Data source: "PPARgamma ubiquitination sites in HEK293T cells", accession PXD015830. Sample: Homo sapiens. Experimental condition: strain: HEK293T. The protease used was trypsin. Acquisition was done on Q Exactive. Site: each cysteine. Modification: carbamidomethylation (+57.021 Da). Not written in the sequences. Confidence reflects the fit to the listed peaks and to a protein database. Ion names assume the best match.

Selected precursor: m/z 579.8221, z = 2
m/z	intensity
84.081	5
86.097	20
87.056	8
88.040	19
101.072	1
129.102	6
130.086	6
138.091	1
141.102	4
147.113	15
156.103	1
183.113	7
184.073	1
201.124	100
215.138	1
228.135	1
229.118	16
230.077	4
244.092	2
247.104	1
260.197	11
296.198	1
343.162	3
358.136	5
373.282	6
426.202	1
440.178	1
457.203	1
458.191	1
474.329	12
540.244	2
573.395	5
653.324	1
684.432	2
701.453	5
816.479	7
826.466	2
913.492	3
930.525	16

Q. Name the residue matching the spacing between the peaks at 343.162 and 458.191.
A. Here the gap is 115.029, a match for aspartate (D) with its residue mass of 115.027.

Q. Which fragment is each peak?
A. imm(K-NH3) (84.081); imm(L/I) (86.097); imm(N) (87.056); a1 (88.040); imm(Q) (101.072); y1-H2O (129.102); y1-NH3 (130.086); y1 (147.113); a2 (201.124); internal-TL (215.138); internal-LN (228.135); b2 (229.118); internal-ND (230.077); internal-DQ (244.092); y2 (260.197); b3 (343.162); internal-NDQ (358.136); y3 (373.282); b4-H2O (440.178); internal-NDQV (457.203); b4 (458.191); y4 (474.329); y5 (573.395); y6-NH3 (684.432); y6 (701.453); y7 (816.479); y8-NH3 (913.492); y8 (930.525)

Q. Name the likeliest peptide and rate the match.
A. DLNDQVTLLK (confidence 99%)